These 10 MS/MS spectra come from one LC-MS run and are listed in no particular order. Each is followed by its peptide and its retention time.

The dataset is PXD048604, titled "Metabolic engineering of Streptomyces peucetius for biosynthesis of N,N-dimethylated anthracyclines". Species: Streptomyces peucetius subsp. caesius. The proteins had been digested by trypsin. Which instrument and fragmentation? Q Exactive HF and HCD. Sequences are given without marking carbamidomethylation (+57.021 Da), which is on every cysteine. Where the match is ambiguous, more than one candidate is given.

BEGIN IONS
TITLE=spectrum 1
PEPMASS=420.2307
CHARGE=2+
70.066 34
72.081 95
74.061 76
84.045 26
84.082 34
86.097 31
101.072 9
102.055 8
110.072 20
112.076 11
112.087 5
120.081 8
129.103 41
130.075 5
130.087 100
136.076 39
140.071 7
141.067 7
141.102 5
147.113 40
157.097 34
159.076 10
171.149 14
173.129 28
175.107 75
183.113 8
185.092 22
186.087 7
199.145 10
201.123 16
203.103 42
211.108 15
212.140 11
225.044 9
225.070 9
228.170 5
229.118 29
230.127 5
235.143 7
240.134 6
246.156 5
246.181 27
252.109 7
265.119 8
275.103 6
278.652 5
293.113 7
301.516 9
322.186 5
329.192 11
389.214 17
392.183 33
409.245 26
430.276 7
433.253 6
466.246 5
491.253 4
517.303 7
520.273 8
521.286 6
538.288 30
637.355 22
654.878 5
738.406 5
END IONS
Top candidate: TTVEYVK, very strong, 99%
Fragment ions: imm V = 72.08 | a1+ = 74.06 | imm E-H2O = 84.05 | imm K-NH3 = 84.08 | imm E = 102.06 | y1-H2O+ = 129.10 | y1-NH3+ = 130.09 | imm Y = 136.08 | y1+ = 147.11 | TV-CO internal = 173.13 | a2+ = 175.11 | TV-H2O internal = 183.11 | b2-H2O+ = 185.09 | TV internal = 201.12 | b2+ = 203.10 | VE-H2O internal = 211.11 | y2-H2O+ = 228.17 | VE internal = 229.12 | y2+ = 246.18 | EY-CO internal = 265.12 | EY-H2O internal = 275.10 | EY internal = 293.11 | VEY internal = 392.18 | y3+ = 409.25 | VEYV internal = 491.25 | y4-H2O+ = 520.27 | y4+ = 538.29 | y5+ = 637.36 | y6+ = 738.41
RT (min): 23.0

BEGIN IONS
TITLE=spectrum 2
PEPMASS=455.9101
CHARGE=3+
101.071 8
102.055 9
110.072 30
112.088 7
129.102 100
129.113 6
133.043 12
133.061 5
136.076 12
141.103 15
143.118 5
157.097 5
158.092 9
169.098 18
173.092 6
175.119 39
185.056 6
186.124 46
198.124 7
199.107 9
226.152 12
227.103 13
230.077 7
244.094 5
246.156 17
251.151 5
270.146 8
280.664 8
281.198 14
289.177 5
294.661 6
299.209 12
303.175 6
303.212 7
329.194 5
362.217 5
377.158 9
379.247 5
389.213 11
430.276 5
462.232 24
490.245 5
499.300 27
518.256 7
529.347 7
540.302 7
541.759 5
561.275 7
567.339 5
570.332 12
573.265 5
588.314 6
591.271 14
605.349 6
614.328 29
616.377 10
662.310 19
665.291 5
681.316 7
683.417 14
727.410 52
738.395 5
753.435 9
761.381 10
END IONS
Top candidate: KLHPEVAESEAR, very strong, 99%
Fragment ions: imm E = 102.06 | imm H = 110.07 | imm R-NH3 = 112.09 | imm R = 129.11 | y1-NH3+ = 158.09 | y1+ = 175.12 | y2+ = 246.16 | b5-NH3++ = 294.66 | b5++ = 303.18 | b3-NH3+ = 362.22 | b3+ = 379.25 | y4+ = 462.23 | y5-H2O+ = 573.27 | b5-NH3+ = 588.31 | y5+ = 591.27 | y6+ = 662.31 | y7+ = 761.38
RT (min): 19.5

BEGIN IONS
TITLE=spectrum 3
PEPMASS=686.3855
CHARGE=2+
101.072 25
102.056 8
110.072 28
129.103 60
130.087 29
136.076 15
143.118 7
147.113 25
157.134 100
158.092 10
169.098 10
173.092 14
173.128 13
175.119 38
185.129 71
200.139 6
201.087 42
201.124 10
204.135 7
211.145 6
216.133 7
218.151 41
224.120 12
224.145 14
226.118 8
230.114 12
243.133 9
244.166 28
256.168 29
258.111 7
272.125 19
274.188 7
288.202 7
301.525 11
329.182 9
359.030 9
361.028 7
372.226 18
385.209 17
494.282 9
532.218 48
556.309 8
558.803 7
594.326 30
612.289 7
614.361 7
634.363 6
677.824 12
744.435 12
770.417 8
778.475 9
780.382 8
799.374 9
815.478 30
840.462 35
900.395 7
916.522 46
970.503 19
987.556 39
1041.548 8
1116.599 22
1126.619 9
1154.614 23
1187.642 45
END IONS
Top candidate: AIAEATAQRIEAK, very strong, 99%
Fragment ions: imm Q = 101.07 | imm E = 102.06 | y1-H2O+ = 129.10 | y1-NH3+ = 130.09 | y1+ = 147.11 | a2+ = 157.13 | AT internal = 173.09 | b2+ = 185.13 | y2-H2O+ = 200.14 | AE internal = 201.09 | y2-NH3+ = 201.12 | y2+ = 218.15 | IE internal = 243.13 | b3+ = 256.17 | AEA internal = 272.13 | y3-H2O+ = 329.18 | b4+ = 385.21 | y9++ = 494.28 | y10++ = 558.80 | y11++ = 594.33 | y6+ = 744.44 | y7+ = 815.48 | y8+ = 916.52 | y9+ = 987.56 | y10+ = 1116.60 | a11+ = 1126.62 | b11+ = 1154.61 | y11+ = 1187.64
Probable co-eluting peptide: RMEDPEAAPSIR, charge 2, m/z 686.34; its peaks: y1+ = 175.12 | y2+ = 288.20 | b4+ = 532.22 | y6+ = 614.36 | y8+ = 840.46 | b8+ = 900.40
RT (min): 26.5

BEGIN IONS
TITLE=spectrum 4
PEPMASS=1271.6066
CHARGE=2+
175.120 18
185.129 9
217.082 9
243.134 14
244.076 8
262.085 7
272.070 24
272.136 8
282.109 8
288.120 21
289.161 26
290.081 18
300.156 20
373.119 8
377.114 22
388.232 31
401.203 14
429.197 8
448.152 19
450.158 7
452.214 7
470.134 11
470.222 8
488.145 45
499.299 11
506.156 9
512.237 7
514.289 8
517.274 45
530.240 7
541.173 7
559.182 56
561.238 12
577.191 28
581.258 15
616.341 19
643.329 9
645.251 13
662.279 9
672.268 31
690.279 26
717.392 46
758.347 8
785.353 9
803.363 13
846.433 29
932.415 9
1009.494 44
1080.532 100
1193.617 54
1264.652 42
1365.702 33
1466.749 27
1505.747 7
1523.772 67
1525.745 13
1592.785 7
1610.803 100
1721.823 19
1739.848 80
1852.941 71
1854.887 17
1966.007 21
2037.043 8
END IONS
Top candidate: ECTDALLESGTTAIAYETVEVNR, very strong, 99%
Fragment ions: y1+ = 175.12 | AL internal = 185.13 | TD internal = 217.08 | LE internal = 243.13 | a2+ = 262.09 | b2-H2O+ = 272.07 | y2-NH3+ = 272.14 | TDA internal = 288.12 | y2+ = 289.16 | b2+ = 290.08 | DAL internal = 300.16 | b3-H2O+ = 373.12 | CTD internal = 377.11 | y3+ = 388.23 | TDAL internal = 401.20 | CTDA internal = 448.15 | b4-H2O+ = 488.15 | b4+ = 506.16 | y4+ = 517.27 | b5-H2O+ = 559.18 | b5+ = 577.19 | y5+ = 616.34 | a6+ = 662.28 | b6-H2O+ = 672.27 | b6+ = 690.28 | y6+ = 717.39 | b7-H2O+ = 785.35 | b7+ = 803.36 | y7+ = 846.43 | b8+ = 932.42 | y8+ = 1009.49 | y9+ = 1080.53 | y10+ = 1193.62 | y11+ = 1264.65 | y12+ = 1365.70 | y13+ = 1466.75 | y14-H2O+ = 1505.75 | y14+ = 1523.77 | y15-H2O+ = 1592.79 | y15+ = 1610.80 | y16-H2O+ = 1721.82 | y16+ = 1739.85 | y17+ = 1852.94 | y18+ = 1966.01 | y19+ = 2037.04
RT (min): 58.2

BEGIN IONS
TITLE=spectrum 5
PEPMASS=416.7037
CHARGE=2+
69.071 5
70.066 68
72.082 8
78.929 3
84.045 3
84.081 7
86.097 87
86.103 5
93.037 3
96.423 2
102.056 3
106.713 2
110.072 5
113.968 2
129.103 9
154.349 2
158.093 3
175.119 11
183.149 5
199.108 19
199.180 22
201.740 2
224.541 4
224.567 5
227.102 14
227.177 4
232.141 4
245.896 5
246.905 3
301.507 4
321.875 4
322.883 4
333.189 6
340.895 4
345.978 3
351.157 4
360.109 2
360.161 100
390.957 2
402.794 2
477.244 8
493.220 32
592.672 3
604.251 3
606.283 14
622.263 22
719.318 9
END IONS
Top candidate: IPECTGR, very strong, 99%
Fragment ions: imm P = 70.07 | imm E-H2O = 84.05 | imm L/I = 86.10 | imm E = 102.06 | y1-NH3+ = 158.09 | y1+ = 175.12 | a2+ = 183.15 | PE-CO internal = 199.11 | PE internal = 227.10 | y2+ = 232.14 | y3+ = 333.19 | y6-H2O++ = 351.16 | y6++ = 360.16 | y4+ = 493.22 | y5-H2O+ = 604.25 | y5+ = 622.26 | y6+ = 719.32
RT (min): 17.4

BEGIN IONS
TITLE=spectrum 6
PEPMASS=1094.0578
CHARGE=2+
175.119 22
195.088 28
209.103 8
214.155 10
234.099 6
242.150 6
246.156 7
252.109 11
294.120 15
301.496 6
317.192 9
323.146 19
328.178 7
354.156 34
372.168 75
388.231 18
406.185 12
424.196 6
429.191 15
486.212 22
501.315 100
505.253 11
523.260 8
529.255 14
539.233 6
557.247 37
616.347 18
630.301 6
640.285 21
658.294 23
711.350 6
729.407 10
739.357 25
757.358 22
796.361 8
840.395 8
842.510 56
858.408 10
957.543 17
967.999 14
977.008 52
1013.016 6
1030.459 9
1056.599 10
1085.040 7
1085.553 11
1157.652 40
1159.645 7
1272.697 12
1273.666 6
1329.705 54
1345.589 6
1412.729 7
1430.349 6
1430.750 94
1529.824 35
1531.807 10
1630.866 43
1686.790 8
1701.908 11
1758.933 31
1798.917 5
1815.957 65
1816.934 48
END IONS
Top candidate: YAHGGATVTGDTVDLLDLAAAR, very strong, 99%
Fragment ions: y1+ = 175.12 | HG internal = 195.09 | AH internal = 209.10 | y2+ = 246.16 | HGG internal = 252.11 | y3+ = 317.19 | AHGG internal = 323.15 | b3-H2O+ = 354.16 | b3+ = 372.17 | y4+ = 388.23 | b4+ = 429.19 | b5+ = 486.21 | y5+ = 501.32 | a6+ = 529.26 | b6-H2O+ = 539.23 | b6+ = 557.25 | y6+ = 616.35 | a7+ = 630.30 | b7-H2O+ = 640.29 | b7+ = 658.29 | b8-H2O+ = 739.36 | b8+ = 757.36 | b9-H2O+ = 840.40 | y8+ = 842.51 | b9+ = 858.41 | y9+ = 957.54 | y20-H2O++ = 968.00 | y20++ = 977.01 | b11+ = 1030.46 | y10+ = 1056.60 | precursor-H2O++ = 1085.04 | precursor-NH3++ = 1085.55 | y11+ = 1157.65 | y12+ = 1272.70 | y13+ = 1329.71 | b14+ = 1345.59 | y14-H2O+ = 1412.73 | y14+ = 1430.75 | y15+ = 1529.82 | y16+ = 1630.87 | b17+ = 1686.79 | y17+ = 1701.91 | y18+ = 1758.93 | y19-NH3+ = 1798.92 | y19+ = 1815.96
RT (min): 56.3

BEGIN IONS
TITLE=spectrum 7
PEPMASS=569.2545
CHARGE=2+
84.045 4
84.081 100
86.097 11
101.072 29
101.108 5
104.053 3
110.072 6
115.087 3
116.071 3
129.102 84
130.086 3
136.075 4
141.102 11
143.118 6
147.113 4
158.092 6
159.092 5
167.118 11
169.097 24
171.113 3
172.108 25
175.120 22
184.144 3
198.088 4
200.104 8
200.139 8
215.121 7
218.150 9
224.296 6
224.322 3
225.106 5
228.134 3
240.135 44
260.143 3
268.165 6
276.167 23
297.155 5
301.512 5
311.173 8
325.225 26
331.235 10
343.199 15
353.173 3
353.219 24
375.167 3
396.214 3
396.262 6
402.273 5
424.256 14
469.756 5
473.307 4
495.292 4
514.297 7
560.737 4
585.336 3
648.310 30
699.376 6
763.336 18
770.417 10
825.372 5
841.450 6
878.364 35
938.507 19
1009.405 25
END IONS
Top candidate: KMDDGWETR, very strong, 99%
Fragment ions: imm E-H2O = 84.05 | imm K-NH3 = 84.08 | a1+ = 101.11 | imm M = 104.05 | y1-NH3+ = 158.09 | imm W = 159.09 | y1+ = 175.12 | b2+ = 260.14 | y2+ = 276.17 | b3+ = 375.17 | precursor-NH3++ = 560.74 | y5+ = 648.31 | y6+ = 763.34 | y7+ = 878.36 | y8+ = 1009.41
RT (min): 24.4

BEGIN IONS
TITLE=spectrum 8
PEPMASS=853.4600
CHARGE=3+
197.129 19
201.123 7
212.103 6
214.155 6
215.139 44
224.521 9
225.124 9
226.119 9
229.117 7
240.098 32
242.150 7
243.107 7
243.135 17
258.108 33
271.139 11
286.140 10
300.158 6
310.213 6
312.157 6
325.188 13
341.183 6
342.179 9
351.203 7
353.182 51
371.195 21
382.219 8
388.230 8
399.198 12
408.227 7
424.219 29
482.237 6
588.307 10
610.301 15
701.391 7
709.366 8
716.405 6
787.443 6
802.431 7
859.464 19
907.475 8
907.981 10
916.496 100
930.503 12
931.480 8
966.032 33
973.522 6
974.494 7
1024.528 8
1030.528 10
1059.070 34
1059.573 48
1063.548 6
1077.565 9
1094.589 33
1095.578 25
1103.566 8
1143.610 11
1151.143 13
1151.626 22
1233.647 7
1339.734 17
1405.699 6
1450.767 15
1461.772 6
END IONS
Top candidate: EQLAWVPQRPYLFAGTIAENVR, very strong, 99%
Fragment ions: VP internal = 197.13 | QL-CO internal = 214.16 | TI internal = 215.14 | PQ internal = 226.12 | b2-H2O+ = 240.10 | QL internal = 242.15 | b2+ = 258.11 | VPQ internal = 325.19 | y6++ = 351.20 | b3-H2O+ = 353.18 | b3+ = 371.20 | PQR internal = 382.22 | y3+ = 388.23 | b4-H2O+ = 424.22 | y5+ = 588.31 | b5-H2O+ = 610.30 | y6+ = 701.39 | b6-H2O+ = 709.37 | y7+ = 802.43 | y8+ = 859.46 | y16-H2O++ = 907.48 | y16-NH3++ = 907.98 | y16++ = 916.50 | y9+ = 930.50 | y17++ = 966.03 | y18++ = 1059.07 | y10-H2O+ = 1059.57 | y10+ = 1077.57 | y19++ = 1094.59 | y20++ = 1151.14 | y13+ = 1450.77
RT (min): 62.8

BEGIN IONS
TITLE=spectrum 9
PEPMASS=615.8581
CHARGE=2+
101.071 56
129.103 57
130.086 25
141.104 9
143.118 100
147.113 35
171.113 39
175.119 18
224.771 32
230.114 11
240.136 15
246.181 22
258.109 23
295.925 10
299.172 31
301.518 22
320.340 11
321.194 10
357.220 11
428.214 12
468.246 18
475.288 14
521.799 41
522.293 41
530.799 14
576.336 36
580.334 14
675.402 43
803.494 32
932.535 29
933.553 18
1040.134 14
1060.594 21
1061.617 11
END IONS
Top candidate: AVQEKVTTQVK, very strong, 99%
Fragment ions: imm Q = 101.07 | y1-H2O+ = 129.10 | y1-NH3+ = 130.09 | a2+ = 143.12 | y1+ = 147.11 | b2+ = 171.11 | TQ internal = 230.11 | y2+ = 246.18 | QE internal = 258.11 | b3+ = 299.17 | b4+ = 428.21 | y4+ = 475.29 | y9-H2O++ = 521.80 | y9-NH3++ = 522.29 | y9++ = 530.80 | y5+ = 576.34 | y10++ = 580.33 | y6+ = 675.40 | y7+ = 803.49 | y8+ = 932.54 | y9+ = 1060.59
RT (min): 19.7

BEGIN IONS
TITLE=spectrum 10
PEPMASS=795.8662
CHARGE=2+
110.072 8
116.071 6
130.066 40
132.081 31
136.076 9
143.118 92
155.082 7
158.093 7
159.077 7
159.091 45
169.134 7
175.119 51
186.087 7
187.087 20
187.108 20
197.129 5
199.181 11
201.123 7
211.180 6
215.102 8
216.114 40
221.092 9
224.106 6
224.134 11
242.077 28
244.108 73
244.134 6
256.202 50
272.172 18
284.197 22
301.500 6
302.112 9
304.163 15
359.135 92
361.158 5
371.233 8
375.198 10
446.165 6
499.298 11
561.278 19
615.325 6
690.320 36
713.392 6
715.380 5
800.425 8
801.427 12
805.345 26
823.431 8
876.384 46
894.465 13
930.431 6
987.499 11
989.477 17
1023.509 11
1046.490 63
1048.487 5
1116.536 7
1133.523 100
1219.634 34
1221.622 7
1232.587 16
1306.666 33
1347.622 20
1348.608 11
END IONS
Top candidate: GWDVSGLADEWAER, very strong, 99%
Fragment ions: y1-NH3+ = 158.09 | imm W = 159.09 | y1+ = 175.12 | VS internal = 187.11 | DV internal = 215.10 | a2+ = 216.11 | b2+ = 244.11 | WD internal = 302.11 | y2+ = 304.16 | b3+ = 359.14 | y3+ = 375.20 | y4+ = 561.28 | y5+ = 690.32 | y6+ = 805.35 | y7+ = 876.38 | y8+ = 989.48 | y9+ = 1046.49 | y10+ = 1133.52 | y11+ = 1232.59 | y12+ = 1347.62
RT (min): 58.1